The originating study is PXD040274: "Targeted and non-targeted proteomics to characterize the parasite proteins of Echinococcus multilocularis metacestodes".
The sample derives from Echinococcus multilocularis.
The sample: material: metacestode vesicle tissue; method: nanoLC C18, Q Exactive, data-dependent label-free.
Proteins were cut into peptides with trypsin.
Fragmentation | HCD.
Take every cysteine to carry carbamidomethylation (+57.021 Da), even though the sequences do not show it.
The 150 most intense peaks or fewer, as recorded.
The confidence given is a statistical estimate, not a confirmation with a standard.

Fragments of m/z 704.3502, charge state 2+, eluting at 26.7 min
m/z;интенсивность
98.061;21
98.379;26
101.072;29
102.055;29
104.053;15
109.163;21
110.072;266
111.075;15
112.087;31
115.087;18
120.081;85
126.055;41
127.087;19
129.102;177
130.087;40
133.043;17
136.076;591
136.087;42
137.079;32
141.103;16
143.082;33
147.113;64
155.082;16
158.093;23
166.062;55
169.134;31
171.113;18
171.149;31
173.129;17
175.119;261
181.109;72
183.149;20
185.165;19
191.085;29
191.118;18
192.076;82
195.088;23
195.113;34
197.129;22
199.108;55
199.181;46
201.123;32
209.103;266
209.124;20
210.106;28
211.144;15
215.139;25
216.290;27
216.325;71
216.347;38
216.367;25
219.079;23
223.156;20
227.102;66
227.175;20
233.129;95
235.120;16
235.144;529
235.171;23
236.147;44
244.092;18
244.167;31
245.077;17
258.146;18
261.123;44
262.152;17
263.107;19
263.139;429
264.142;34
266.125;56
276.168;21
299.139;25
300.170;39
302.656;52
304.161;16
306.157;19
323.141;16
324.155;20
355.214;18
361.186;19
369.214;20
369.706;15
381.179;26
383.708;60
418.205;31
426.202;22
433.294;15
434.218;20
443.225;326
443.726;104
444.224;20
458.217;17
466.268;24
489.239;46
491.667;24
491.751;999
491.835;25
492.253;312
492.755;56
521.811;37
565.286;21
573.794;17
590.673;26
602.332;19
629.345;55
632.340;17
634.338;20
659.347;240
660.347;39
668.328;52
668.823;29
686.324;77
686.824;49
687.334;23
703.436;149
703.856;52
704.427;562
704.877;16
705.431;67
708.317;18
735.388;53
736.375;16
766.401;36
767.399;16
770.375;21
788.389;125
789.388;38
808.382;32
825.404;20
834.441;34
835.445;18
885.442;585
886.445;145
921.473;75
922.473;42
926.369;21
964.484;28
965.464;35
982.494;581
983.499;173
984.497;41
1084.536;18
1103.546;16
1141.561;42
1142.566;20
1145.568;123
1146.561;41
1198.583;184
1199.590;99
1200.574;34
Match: VYYPPEGLANER (prob. 99%)
Modified residues: none; Elemental formula: C64H94N16O20; Mass error: +2.0 ppm; Intensity explained: 58%; Bond coverage: 9 of 11; Observed mass: 1406.686 Da
Marked peaks:
immonium E	102.055
immonium R-NH3	112.087
immonium Y	136.076
immonium Y iso1	137.079
y1-NH3	158.093
internal GL	171.113
y1	175.119
internal PP	195.113
internal PE-CO	199.108
internal PE	227.102
internal YP-CO	233.129
a2	235.144
a2 iso1	236.147
internal NE	244.092
internal YP	261.123
b2	263.139
b2 iso1	264.142
y2	304.161
internal PPE	324.155
internal PPEG	381.179
y3	418.205
b3	426.202
y8-H2O^2+	434.218
y8^2+	443.225
y8^2+ iso1	443.726
y8^2+ iso2	444.224
y4	489.239
y9^2+	491.751
y9^2+ iso1	492.253
y9^2+ iso2	492.755
y6	659.347
y6 iso1	660.347
y7-H2O	770.375
y7	788.389
y7 iso1	789.388
y8	885.442
y8 iso1	886.445
y9-H2O	964.484
y9-NH3	965.464
y9	982.494
y9 iso1	983.499
y9 iso2	984.497
y10	1145.568
y10 iso1	1146.561